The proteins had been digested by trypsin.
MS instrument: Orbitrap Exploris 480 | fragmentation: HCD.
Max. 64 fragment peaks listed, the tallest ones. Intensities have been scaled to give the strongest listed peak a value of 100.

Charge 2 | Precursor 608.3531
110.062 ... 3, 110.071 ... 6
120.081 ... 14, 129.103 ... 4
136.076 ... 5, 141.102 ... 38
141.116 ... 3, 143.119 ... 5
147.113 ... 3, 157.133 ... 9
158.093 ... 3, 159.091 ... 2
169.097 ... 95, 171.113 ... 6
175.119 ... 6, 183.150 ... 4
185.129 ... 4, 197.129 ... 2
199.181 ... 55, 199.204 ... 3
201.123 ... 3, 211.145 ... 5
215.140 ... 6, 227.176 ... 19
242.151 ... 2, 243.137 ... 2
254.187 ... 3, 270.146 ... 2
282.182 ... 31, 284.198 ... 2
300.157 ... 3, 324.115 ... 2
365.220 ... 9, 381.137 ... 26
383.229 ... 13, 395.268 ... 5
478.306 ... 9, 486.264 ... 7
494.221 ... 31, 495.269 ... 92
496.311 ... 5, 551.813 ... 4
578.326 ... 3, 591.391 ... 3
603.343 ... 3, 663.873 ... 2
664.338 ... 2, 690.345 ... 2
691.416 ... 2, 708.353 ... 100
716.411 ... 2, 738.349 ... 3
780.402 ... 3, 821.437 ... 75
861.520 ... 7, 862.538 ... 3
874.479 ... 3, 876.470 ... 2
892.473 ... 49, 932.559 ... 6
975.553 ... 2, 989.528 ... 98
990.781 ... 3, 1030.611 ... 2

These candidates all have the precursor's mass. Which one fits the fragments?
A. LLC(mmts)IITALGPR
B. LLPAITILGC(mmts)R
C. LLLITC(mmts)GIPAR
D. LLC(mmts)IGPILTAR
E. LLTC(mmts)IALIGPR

B
b and y ions matched in the spectrum: 5 for A, 12 for B, 5 for C, 5 for D and 5 for E.

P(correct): 99%
Interpreted peaks:
ion	m/z
internal PA-28	141.102
internal LG-28	143.119
internal AI-28	157.133
y1-17	158.093
internal PA	169.097
internal LG	171.113
y1	175.119
internal LP-28	183.150
internal AI	185.129
internal IT-18	197.129
a2	199.181
internal LP	211.145
internal IT	215.140
b2	227.176
internal LPA	282.182
internal ILG	284.198
y2	324.115
y3	381.137
internal PAIT	383.229
b4	395.268
y9-18^2	486.264
y4	494.221
y9^2	495.269
internal PAITI	496.311
y10^2	551.813
b6-18	591.391
y6-18	690.345
y6	708.353
y7	821.437
y8	892.473
y9	989.528